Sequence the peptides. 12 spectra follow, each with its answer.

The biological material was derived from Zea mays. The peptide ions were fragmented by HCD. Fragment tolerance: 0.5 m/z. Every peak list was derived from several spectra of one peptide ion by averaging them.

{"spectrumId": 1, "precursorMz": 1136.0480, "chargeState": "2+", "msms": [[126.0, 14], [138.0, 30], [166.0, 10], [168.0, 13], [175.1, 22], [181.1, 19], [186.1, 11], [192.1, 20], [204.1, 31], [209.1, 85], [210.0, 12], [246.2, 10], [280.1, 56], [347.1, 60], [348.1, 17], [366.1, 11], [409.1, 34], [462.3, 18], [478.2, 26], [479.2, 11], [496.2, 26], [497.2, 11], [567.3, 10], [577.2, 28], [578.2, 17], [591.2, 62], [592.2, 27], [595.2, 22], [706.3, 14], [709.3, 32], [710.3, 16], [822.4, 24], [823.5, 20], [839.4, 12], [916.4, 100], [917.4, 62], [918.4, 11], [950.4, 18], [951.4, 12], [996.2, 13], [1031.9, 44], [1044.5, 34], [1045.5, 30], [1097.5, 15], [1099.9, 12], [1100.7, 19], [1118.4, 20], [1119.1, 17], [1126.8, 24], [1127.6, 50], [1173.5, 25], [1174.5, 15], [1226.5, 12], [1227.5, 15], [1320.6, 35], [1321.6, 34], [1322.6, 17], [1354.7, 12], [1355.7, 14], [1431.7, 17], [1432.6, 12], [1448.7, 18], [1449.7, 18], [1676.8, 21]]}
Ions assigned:
y1	175.1
y2	246.2
y3	347.1
y4	462.3
y5	591.2
y6	706.3
y8	916.4
y9	1044.5
y10	1173.5
y11	1320.6
y12	1449.7
y14	1676.8
y14^2	839.4
y18^2	1031.9
y19^2	1100.7
b2	209.1
b3	280.1
b4	409.1
b5	496.2
b6	595.2
b7	709.3
b8	822.4
b9	951.4
b11	1227.5
b12	1355.7
y12-18	1431.7
b2-17	192.1
b5-18	478.2
b6-18	577.2
a2	181.1
a6	567.3
precursor-18^2	1126.8
b5-18+i	479.2
b5+i	497.2
y5+i	592.2
b7+i	710.3
y8+i	917.4
y10+i	1174.5
y11+i	1321.6
Proposed peptides:
1. AHAESVNLQ[+0.9840]FEKPLDEDTAR (confidence 0.85)
2. AHAESVN[+0.9840]LQFEKPLDEDTAR (confidence 0.15)
The peaks do not settle the modification site.
Elemental formula: C97H151N27O36
Monoisotopic mass: 2270.0815 Da

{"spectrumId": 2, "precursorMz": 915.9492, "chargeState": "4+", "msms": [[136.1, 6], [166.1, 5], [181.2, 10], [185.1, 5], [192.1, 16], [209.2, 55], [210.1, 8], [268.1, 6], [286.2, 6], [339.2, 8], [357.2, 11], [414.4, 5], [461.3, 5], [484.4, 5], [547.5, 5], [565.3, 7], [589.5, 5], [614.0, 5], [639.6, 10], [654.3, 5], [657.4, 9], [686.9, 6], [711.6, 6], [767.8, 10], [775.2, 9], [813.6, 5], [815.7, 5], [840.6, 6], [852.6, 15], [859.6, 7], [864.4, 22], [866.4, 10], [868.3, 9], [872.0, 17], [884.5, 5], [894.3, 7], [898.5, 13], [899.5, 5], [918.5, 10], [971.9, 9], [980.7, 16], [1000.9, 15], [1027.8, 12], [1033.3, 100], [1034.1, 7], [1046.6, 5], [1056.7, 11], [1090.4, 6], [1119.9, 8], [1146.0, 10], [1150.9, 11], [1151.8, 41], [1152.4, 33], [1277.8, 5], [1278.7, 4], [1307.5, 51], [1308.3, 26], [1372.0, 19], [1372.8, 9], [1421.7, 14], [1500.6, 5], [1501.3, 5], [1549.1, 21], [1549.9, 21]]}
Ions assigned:
y5	461.3
y7^2	339.2
y9	918.5
y10	1046.6
y18^2	980.7
y18^3	654.3
y21^2	1150.9
y21^3	767.8
y24^2	1307.5
y24^3	872.0
y28^2	1500.6
y28^3	1000.9
y29^2	1549.1
y29^3	1033.3
y30^3	1056.7
y31^3	1090.4
y33^3	1151.8
b2	209.2
b6	565.3
a2	181.2
y25^2 or b26^2	1372.0
y13-18 or y26^2	1421.7
Proposed peptides:
1. AHPSTAPSAVEPSEPSRPPPTQQQHQQLSEAAGSR (confidence 0.99)
Elemental formula: C153H242N50O55
Monoisotopic mass: 3659.7677 Da

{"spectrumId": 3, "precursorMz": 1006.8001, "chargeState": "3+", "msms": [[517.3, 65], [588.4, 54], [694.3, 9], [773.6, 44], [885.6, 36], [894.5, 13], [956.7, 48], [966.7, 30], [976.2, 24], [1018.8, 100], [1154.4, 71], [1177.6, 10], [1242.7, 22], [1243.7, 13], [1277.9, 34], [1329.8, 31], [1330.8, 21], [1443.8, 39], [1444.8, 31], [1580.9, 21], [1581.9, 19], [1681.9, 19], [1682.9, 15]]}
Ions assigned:
y5	517.3
y6	588.4
y9	885.6
y10	956.7
y13	1242.7
y14	1329.8
y15	1443.8
y16	1580.9
y17	1681.9
y21^2	1018.8
y24^2	1154.4
y26^2	1277.9
b6-18	694.3
b8-18	894.5
y13+i	1243.7
y14+i	1330.8
y15+i	1444.8
y16+i	1581.9
y17+i	1682.9
Proposed peptides:
1. ADYDSC[+57.0215]SIASPVATHNSGNDAIALASPGTR (confidence 0.90)
Elemental formula: C124H196N38O48S
Monoisotopic mass: 3017.3785 Da

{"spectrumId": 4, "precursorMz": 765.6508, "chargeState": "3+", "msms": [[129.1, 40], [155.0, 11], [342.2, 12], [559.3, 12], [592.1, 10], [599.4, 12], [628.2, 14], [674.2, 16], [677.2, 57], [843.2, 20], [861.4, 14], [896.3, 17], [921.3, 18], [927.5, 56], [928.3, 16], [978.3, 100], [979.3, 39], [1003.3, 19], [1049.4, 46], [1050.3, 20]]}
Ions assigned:
y7	677.2
y9	921.3
y10	978.3
y11	1049.4
b7	861.4
b9	1003.3
b10^2	559.3
y1-18	129.1
b7-18	843.2
y10+i	979.3
y11+i	1050.3
Proposed peptides:
1. EEKEDTEAANEAGEDGASEEGK (confidence 0.90)
Elemental formula: C89H139N25O46
Monoisotopic mass: 2293.9306 Da

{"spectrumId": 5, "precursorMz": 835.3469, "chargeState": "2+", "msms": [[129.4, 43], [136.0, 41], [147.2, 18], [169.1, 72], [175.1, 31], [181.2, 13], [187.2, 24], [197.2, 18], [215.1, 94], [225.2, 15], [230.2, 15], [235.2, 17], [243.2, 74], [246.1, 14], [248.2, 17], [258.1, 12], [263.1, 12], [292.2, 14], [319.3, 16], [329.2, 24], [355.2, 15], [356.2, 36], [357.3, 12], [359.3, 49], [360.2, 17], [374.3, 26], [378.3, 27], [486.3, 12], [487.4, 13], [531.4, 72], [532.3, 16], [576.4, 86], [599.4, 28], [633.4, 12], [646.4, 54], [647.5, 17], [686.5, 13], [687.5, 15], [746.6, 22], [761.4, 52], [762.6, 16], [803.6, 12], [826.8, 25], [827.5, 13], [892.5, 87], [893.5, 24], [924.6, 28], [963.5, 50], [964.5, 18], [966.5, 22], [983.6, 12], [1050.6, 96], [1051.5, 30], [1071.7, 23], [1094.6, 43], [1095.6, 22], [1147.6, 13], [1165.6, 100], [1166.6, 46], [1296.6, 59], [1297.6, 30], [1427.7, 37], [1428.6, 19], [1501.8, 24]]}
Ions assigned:
y1	175.1
y2	246.1
y3	359.3
y5	531.4
y6	646.4
y7	761.4
y8	892.5
y9	963.5
y10	1050.6
y11	1165.6
y12	1296.6
y13	1427.7
b2	243.2
b3	374.3
y11-18	1147.6
b2-18	225.2
b3-18	356.2
b4-18	487.4
a2	215.1
b3-18+i	357.3
y3+i	360.2
y5+i	532.3
y6+i	647.5
y7+i	762.6
y8+i	893.5
y9+i	964.5
y10+i	1051.5
y11+i	1166.6
y12+i	1297.6
y13+i	1428.6
Proposed peptides:
1. EIMMDSAMDDGDLAR (confidence 0.99)
Elemental formula: C65H108N18O27S3
Monoisotopic mass: 1668.6793 Da

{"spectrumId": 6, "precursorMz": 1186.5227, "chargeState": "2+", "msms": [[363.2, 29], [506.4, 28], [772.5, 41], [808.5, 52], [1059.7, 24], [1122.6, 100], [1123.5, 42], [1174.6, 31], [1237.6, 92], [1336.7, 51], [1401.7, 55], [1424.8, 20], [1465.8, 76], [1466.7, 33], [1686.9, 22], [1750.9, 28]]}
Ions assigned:
y12	1122.6
y13	1237.6
y14	1336.7
y15	1465.8
y18	1750.9
b8	808.5
y12+i	1123.5
y15+i	1466.7
Proposed peptides:
1. AC[+57.0215]AGYVDAVEVDGDGGPGSVTTM[+15.9949]K (confidence 0.90)
Elemental formula: C97H154N26O39S2
Monoisotopic mass: 2371.0308 Da

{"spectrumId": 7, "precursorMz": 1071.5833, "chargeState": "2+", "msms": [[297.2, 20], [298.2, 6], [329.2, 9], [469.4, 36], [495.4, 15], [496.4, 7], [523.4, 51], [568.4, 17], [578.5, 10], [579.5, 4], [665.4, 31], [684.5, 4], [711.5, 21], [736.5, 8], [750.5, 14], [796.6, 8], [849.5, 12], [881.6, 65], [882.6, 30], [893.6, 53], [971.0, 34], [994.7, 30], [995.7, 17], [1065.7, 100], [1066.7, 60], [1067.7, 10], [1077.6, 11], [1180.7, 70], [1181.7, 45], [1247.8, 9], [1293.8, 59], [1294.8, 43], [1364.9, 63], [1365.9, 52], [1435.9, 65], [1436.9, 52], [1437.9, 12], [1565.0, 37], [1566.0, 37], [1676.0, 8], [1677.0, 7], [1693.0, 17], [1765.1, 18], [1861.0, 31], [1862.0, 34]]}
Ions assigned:
y3	469.4
y5	711.5
y7	881.6
y8	994.7
y9	1065.7
y10	1180.7
y11	1293.8
y12	1364.9
y13	1435.9
y14	1565.0
y15	1693.0
y17	1861.0
b6	578.5
b9	849.5
b11	1077.6
y15-17	1676.0
a8	750.5
b6+i	579.5
y7+i	882.6
y8+i	995.7
y9+i	1066.7
y10+i	1181.7
y11+i	1294.8
y12+i	1365.9
y13+i	1436.9
y14+i	1566.0
y15-17+i	1677.0
y17+i	1862.0
Proposed peptides:
1. ALPPAQEAALDALGLLEFFR (confidence 0.99)
Elemental formula: C100H156N24O28
Monoisotopic mass: 2141.1521 Da

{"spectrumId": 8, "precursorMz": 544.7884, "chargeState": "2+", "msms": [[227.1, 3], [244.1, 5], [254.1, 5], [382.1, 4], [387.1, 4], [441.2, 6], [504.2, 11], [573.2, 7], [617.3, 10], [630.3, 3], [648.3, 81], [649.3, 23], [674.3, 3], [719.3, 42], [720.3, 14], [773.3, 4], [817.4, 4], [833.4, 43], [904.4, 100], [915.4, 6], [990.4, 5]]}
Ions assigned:
y6	648.3
y7	719.3
y8	833.4
y9	904.4
b5	441.2
y2-18	244.1
y5-18	573.2
y6-18	630.3
y6+i	649.3
y7+i	720.3
Proposed peptides:
1. AIANAGLESSR (confidence 0.90)
Elemental formula: C44H77N15O17
Monoisotopic mass: 1087.5622 Da

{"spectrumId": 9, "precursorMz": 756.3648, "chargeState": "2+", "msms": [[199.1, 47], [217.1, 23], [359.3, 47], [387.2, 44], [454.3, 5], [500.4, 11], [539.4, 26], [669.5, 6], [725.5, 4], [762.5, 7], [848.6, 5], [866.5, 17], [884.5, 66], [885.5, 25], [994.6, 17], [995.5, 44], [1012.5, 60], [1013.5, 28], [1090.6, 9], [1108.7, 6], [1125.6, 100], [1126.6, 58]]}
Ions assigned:
y5	539.4
y8	884.5
y9	1012.5
y10	1125.6
b2	217.1
b4	387.2
b5	500.4
y8-18	866.5
y9-18	994.6
y9-17	995.5
y10-17	1108.7
b2-18	199.1
a4	359.3
y8+i	885.5
y9+i	1013.5
y10+i	1126.6
Proposed peptides:
1. DTGILQESESSFAK (confidence 0.90)
Elemental formula: C64H102N16O26
Monoisotopic mass: 1510.7151 Da

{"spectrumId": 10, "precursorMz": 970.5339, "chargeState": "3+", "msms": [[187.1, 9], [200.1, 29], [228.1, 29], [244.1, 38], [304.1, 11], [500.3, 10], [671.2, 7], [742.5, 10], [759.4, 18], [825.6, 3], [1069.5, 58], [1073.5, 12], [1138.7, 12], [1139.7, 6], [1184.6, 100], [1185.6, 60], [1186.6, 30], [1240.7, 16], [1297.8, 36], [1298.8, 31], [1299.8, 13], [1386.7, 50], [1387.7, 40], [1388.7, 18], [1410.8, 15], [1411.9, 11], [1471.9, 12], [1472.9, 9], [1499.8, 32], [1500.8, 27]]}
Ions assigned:
y2	304.1
y9	1069.5
y10	1184.6
y11	1297.8
y12	1410.8
b10	1138.7
b12	1386.7
b13	1499.8
a5	500.3
b10+i	1139.7
y10+i	1185.6
b12+i	1387.7
y12+i	1411.9
b13+i	1500.8
Proposed peptides:
1. ALETLEIRPDTFILLDVPDELLVER (confidence 0.90)
Elemental formula: C132H217N31O42
Monoisotopic mass: 2908.5797 Da

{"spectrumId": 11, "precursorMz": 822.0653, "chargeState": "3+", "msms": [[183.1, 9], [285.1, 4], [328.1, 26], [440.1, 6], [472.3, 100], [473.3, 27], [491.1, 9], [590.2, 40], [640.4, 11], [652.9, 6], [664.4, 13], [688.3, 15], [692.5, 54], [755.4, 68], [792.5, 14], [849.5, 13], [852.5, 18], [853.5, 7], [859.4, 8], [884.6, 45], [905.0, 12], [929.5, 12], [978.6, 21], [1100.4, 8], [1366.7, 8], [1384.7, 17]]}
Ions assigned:
y12^2	692.5
y14^2	792.5
y15^2	849.5
b3	328.1
b4	491.1
b10^2	590.2
y12-17	1366.7
Proposed peptides:
1. DIVYM[+15.9949]ENAEPINGEHPEILHK (confidence 0.90)
Elemental formula: C108H166N28O36S
Monoisotopic mass: 2463.1740 Da

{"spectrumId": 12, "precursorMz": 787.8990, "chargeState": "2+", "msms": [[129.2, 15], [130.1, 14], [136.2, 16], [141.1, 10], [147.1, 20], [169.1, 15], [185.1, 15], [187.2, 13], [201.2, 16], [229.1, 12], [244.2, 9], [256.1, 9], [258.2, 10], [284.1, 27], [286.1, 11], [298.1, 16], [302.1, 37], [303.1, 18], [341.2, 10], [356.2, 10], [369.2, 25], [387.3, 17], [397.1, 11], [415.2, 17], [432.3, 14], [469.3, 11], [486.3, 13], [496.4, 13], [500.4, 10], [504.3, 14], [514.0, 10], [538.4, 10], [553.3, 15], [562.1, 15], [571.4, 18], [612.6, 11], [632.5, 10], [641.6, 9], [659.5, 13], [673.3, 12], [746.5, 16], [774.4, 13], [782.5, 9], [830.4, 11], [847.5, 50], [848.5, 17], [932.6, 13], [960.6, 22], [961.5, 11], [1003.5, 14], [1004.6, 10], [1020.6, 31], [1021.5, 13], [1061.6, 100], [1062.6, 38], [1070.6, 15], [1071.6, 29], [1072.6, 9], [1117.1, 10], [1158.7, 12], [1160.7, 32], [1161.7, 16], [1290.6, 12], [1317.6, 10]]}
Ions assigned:
y1	147.1
y4	504.3
y5	632.5
y6	746.5
y7	847.5
y8	960.6
y9	1061.6
y10	1160.7
b2	187.2
b3	302.1
b4	415.2
b10	1071.6
y1-18	129.2
y7-17	830.4
b2-18	169.1
b3-18	284.1
b5-18	496.4
a4	387.3
a11	1158.7
a5 or y4-18	486.3
y7+i	848.5
y8+i	961.5
y9+i	1062.6
b10+i	1072.6
y10+i	1161.7
Proposed peptides:
1. EGDLVTITNQDELK (confidence 0.99)
Elemental formula: C66H111N17O27
Monoisotopic mass: 1573.7835 Da